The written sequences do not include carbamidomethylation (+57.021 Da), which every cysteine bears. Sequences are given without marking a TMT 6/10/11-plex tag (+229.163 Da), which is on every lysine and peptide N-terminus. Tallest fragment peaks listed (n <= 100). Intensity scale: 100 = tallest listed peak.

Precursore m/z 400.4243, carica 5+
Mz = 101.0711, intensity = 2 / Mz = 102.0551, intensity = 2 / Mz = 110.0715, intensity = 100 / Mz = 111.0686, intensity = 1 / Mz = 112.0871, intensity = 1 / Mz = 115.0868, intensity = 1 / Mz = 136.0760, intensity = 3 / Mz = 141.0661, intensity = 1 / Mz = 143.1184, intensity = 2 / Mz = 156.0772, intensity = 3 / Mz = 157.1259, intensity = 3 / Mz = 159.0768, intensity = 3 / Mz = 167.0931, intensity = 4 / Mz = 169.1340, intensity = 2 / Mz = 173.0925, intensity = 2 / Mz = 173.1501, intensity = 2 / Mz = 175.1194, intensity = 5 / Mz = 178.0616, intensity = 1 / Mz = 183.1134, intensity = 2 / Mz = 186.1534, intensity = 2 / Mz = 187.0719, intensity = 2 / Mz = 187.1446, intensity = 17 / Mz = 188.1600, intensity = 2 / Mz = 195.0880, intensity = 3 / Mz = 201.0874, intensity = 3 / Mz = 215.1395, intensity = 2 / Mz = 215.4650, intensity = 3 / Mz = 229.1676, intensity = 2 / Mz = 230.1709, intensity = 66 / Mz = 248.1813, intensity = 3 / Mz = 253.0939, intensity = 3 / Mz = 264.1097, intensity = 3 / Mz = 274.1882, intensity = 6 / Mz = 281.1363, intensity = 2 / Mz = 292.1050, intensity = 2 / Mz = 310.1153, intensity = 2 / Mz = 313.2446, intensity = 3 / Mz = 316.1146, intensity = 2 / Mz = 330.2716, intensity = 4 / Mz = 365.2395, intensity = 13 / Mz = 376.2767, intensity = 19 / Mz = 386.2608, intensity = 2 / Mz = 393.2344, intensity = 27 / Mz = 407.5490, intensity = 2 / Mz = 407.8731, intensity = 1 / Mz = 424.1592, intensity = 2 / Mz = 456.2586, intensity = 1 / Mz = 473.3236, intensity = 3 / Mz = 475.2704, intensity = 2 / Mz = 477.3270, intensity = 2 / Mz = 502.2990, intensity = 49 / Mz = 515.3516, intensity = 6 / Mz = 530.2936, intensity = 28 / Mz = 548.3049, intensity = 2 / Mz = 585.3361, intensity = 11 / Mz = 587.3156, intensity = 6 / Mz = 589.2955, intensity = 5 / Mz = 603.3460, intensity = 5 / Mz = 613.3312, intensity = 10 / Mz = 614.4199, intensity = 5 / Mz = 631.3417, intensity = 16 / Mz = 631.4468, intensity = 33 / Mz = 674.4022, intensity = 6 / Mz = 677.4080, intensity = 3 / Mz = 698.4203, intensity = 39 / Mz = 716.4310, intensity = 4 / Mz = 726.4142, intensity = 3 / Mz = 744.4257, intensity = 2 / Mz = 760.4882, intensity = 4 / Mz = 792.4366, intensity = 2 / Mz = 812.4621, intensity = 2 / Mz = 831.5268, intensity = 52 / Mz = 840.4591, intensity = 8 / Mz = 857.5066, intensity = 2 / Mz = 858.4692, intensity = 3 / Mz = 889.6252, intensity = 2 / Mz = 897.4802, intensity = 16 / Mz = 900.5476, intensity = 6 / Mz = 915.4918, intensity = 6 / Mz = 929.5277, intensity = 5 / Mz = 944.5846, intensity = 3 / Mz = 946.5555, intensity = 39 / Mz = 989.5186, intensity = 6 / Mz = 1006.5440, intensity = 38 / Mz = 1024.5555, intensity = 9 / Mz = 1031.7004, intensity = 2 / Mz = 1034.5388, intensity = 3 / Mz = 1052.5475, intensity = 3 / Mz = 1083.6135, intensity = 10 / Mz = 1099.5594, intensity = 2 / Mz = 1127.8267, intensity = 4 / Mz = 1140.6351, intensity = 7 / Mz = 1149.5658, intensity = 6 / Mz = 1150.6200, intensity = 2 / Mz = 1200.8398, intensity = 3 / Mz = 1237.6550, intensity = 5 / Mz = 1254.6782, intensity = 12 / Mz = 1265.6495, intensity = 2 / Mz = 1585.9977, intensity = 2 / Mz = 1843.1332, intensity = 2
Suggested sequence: YHTINGHN[Deamidated]AEVRK
Assignment confidence: almost certain, 99%
PTMs: deamidation on N8
Formula: C82[13C]8H142N24[15N]2O25
Theoretical neutral mass: 1997.0849 Da
Error: +0.1 ppm
Explained intensity: 74%
Backbone bonds with an ion: 11 of 12
Protein: Heterogeneous nuclear ribonucleoproteins A2/B1 (HNRNPA2B1, P22626)
Residues: 174-186
Neutral mass: 1997.085 Da
Order not shown by the fragments: V11-R12
Peak identities:
  102.0551 Imm-E
  110.0715 Imm-H
  112.0871 Imm-R-NH3
  136.0760 Imm-Y
  159.0768 int(N[Deamidated]A-CO)
  167.0931 int(GH-CO)
  173.0925 int(AE-CO)
  187.0719 int(N[Deamidated]A)
  187.1446 int(TI-CO)
  195.0880 int(GH)
  201.0874 int(AE)
  215.1395 int(TI)
  230.1709 whole tag
  253.0939 int(HN[Deamidated])
  310.1153 int(GHN[Deamidated])
  316.1146 int(N[Deamidated]AE)
  365.2395 a1
  376.2767 y1
  393.2344 b1
  424.1592 int(NGHN[Deamidated])
  456.2586 int(AEVR)
  502.2990 a2
  515.3516 y2-NH3
  530.2936 b2
  603.3460 a3
  613.3312 b3-H2O
  614.4199 y3-NH3
  631.3417 b3
  631.4468 y3
  716.4310 a4
  726.4142 b4-H2O
  744.4257 b4
  760.4882 y4
  831.5268 y5
  840.4591 b5-H2O
  858.4692 b5
  897.4802 b6-H2O
  915.4918 b6
  929.5277 y6-NH3
  946.5555 y6
  1024.5555 a7
  1034.5388 b7-H2O
  1052.5475 b7
  1083.6135 y7
  1140.6351 y8
  1149.5658 b8-H2O
  1237.6550 y9-NH3
  1254.6782 y9

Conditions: Species sampled: Homo sapiens. Sample conditions: strain: iPSC line with NKX2-1 GFP and SFTPC tdTomato reporters; material: iPSC-derived alveolar epithelial type 2 cells; genotype: doxycycline-inducible KRAS G12D in AAVS1; extract: whole proteome; tmt mix: doxycycline vs vehicle. Proteins were cut into peptides with trypsin. Instrument of acquisition: Q Exactive HF-X. Processing: isotope clusters collapsed and converted to charge 1; other peaks left as measured.